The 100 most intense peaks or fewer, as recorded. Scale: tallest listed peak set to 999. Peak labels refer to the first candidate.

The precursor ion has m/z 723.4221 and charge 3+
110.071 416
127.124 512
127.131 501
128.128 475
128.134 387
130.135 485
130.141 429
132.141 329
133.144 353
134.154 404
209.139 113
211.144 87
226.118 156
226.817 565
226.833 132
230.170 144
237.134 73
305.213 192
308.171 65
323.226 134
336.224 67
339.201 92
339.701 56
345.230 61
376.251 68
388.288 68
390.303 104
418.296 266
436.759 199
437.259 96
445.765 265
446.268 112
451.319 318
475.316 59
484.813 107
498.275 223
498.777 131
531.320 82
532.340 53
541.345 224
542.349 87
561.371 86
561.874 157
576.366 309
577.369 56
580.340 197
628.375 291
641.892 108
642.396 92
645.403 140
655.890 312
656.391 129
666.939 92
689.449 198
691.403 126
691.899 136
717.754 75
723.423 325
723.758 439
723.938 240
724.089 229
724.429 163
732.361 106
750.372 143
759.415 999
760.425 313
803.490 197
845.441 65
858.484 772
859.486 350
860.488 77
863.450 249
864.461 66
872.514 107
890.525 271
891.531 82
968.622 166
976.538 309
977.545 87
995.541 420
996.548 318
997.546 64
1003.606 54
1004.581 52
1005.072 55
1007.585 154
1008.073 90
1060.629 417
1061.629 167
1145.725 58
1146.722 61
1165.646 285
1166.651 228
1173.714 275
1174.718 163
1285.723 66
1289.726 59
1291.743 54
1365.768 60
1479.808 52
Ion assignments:
- 541.345: y5
- 628.375: y6
- 759.415: y7
- 858.484: y8
- 995.541: y9
- 498.275: y9(2+)
- 1165.646: y11
- 1365.768: y13
- 1479.808: y14
- 418.296: b1
- 475.316: b2
- 576.366: b3
- 689.449: b4
- 803.490: b5
- 890.525: b6
- 1003.606: b7
- 1060.629: b8
- 1173.714: b9
- 655.890: b10(2+)
- 872.514: b6-18
- 390.303: a1
- 1145.725: a9
- 723.423: precursor(3+)
- 209.139: internal-HV-28
- 211.144: internal-PI
- 237.134: internal-HV
- 308.171: internal-GLH
- 110.071: H immonium
- 305.213: tag ion
- 127.124: tag reporter
- 127.131: tag reporter
- 128.128: tag reporter
- 128.134: tag reporter
- 130.135: tag reporter
- 130.141: tag reporter
- 132.141: tag reporter
- 133.144: tag reporter
- 134.154: tag reporter
- 498.777: y9(2+) M+1
- 542.349: y5 M+1
- 577.369: b3 M+1
- 656.391: b10(2+) M+1
- 723.758: precursor(3+) M+1
- 724.089: precursor(3+) M+2
- 724.429: precursor(3+) M+3
- 760.425: y7 M+1
- 859.486: y8 M+1
- 860.488: y8 M+2
- 891.531: b6 M+1
- 996.548: y9 M+1
- 997.546: y9 M+2
- 1061.629: b8 M+1
- 1146.722: a9 M+1
- 1166.651: y11 M+1
- 1174.718: b9 M+1
Leading candidate: [TMTpro]-IGTLNSLGLHVMSPIVGR (prob. 99%)
Calculated mass: 2167.2472 Da | Precursor error: -1.3 ppm | Matched intensity: 70% | Bond coverage: 13 of 17 | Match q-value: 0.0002 | Observed mass: 2167.244 Da

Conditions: Origin (species): Bdellovibrio bacteriovorus HD100. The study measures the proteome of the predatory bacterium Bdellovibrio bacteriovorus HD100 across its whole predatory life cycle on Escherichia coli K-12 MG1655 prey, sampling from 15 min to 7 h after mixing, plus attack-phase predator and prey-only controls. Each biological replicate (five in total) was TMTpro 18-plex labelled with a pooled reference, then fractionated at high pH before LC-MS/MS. The sample: strain: HD100 and K-12 MG1655; material: cell pellet; genotype: wild type; medium: Ca/HEPES buffer. Protease for the digest: trypsin. Measurements were performed with Orbitrap Fusion Lumos as the instrument.